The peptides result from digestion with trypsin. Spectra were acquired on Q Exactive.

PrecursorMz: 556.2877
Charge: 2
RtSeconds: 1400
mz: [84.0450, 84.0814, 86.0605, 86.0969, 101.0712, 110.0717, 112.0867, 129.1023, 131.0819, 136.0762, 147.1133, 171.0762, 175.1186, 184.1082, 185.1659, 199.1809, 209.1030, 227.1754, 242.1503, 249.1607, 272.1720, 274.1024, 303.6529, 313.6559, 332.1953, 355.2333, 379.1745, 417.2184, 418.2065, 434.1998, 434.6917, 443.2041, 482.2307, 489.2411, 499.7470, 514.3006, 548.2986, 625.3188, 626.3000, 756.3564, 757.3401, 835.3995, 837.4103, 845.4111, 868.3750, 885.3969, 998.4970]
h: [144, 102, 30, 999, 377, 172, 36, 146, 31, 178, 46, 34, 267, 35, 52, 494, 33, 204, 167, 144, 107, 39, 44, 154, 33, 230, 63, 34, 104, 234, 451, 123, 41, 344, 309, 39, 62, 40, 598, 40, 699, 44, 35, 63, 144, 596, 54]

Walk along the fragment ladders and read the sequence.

With m/z 556.2877 and charge 2+, the precursor has a neutral mass of 1110.561 Da.

Here is the y series, read from the C-terminus and starting from water plus a proton (19.018):
y1 175.1186: +156.1008 = R
y3 418.2065: +243.0879 = tentatively D + Q, or E + N, or G + W, order unknown
y4 489.2411: +71.0346 = A
y5 626.3000: +137.0589 = H
y6 757.3401: +131.0401 = M
y7 885.3969: +128.0568 = Q
Step from the last y ion to MH+: 226.17 = perhaps L/I + L/I

b ladder (N-terminus first), start = proton (1.007):
b2 227.1754: +226.1681 = perhaps L/I + L/I
b3 355.2333: +128.0579 = Q

Combined: <gap 226.1681>QMHA<gap 243.0879>R. These steps give only the mass of each gap.

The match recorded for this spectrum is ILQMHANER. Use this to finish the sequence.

IL accounts for the 226.1681 gap (calc. 226.168).
NE accounts for the 243.0879 gap (calc. 243.086).
Peptide mass: 1110.560 Da (calculated).

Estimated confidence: very strong, 99%
Interpreted peaks: 84.0450 (immonium E-H2O); 86.0969 (immonium L/I); 101.0712 (immonium Q); 110.0717 (immonium H); 112.0867 (immonium R-NH3); 175.1186 (y(1)); 199.1809 (a(2)); 209.1030 (internal HA); 227.1754 (b(2)); 242.1503 (internal LQ); 303.6529 (b(5)-NH3(2+)); 313.6559 (y(5)(2+)); 355.2333 (b(3)); 379.1745 (y(6)(2+)); 418.2065 (y(3)); 434.1998 (y(7)-H2O(2+)); 434.6917 (y(7)-NH3(2+)); 443.2041 (y(7)(2+)); 489.2411 (y(4)); 499.7470 (y(8)(2+)); 626.3000 (y(5)); 757.3401 (y(6)); 868.3750 (y(7)-NH3); 885.3969 (y(7))